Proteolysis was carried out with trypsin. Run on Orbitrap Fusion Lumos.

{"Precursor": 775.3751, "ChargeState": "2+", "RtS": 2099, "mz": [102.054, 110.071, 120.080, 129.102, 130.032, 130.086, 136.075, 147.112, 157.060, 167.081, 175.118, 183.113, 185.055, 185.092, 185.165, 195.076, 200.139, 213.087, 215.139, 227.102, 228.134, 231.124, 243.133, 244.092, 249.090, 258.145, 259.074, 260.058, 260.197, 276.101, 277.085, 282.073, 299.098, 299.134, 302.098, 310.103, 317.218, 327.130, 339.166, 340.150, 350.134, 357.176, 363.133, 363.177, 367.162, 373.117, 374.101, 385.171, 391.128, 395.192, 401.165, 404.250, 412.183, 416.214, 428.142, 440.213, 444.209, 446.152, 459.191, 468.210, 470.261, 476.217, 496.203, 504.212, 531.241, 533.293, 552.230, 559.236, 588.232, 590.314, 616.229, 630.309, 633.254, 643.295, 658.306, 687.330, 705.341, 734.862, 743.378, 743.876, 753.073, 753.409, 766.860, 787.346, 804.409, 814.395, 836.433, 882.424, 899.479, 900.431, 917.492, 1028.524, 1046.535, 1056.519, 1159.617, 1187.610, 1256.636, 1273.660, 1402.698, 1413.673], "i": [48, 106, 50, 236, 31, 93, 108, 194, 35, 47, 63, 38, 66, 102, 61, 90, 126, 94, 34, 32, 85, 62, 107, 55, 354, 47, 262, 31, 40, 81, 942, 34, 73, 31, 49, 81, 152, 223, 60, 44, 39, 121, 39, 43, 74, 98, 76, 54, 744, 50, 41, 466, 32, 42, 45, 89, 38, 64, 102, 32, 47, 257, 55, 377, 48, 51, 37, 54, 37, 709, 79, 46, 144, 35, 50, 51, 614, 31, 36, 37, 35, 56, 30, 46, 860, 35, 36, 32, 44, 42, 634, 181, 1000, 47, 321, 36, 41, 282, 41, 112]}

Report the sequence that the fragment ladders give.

For precursor m/z 775.3751 and charge 2+: neutral mass 1548.736 Da.

The y series goes from the C-terminus, and its starting value is water plus a proton (19.018):
y1 147.112: +128.094 = K
y2 260.197: +113.085 = L/I
y3 317.218: +57.021 = G
y4 404.250: +87.032 = S
y5 533.293: +129.043 = E
y6 590.314: +57.021 = G
y7 705.341: +115.027 = D
y8 804.409: +99.068 = V
y9 917.492: +113.083 = L/I
y10 1046.535: +129.043 = E
y11 1159.617: +113.082 = L/I
y12 1273.660: +114.043 = N
y13 1402.698: +129.038 = E
The gap from the last y ion to the whole peptide (MH+) is 147.04, which corresponds to M(+15.99)

In the b series, reading runs from the N-terminus and begins at a proton (1.007):
b2 277.085: +276.078 = perhaps E + M(+15.99) (order unknown)
b3 391.128: +114.043 = N
b4 504.212: +113.084 = L/I
b5 633.254: +129.042 = E

This spectrum was matched to M[Oxidation]ENIEIVDGESGIK, which has a computed mass of 1548.734 Da. The masses do not tell L from I, so that choice is not read from the ladders.

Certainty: confident
Peaks accounted for:
- 147.112: y1
- 260.197: y2
- 317.218: y3
- 404.250: y4
- 533.293: y5
- 590.314: y6
- 705.341: y7
- 804.409: y8
- 917.492: y9
- 1046.535: y10
- 1159.617: y11
- 1273.660: y12
- 1402.698: y13
- 277.085: b2
- 391.128: b3
- 504.212: b4
- 633.254: b5
- 129.102: y1-H2O
- 130.086: y1-NH3
- 687.330: y7-H2O
- 899.479: y9-H2O
- 1028.524: y10-H2O
- 1256.636: y12-NH3
- 213.087: b2-CH4SO
- 259.074: b2-H2O
- 327.130: b3-CH4SO
- 373.117: b3-H2O
- 374.101: b3-NH3
- 440.213: b4-CH4SO
- 616.229: b5-NH3
- 249.090: a2
- 363.133: a3
- 476.217: a4
- 743.378: p-CH4SO^2
- 766.860: p-NH3^2
- 200.139: int(NI-CO)
- 215.139: int(IE-CO)
- 228.134: int(NI)
- 243.133: int(IE)
- 244.092: int(EN)
- 258.145: int(SGI)
- 302.098: int(DGE)
- 339.166: int(ENI-H2O)
- 357.176: int(ENI)
- 401.165: int(VDGE)
- 470.261: int(NIEI)
- 102.054: imm(E)
- 743.876: p-CH4SO^2 M+1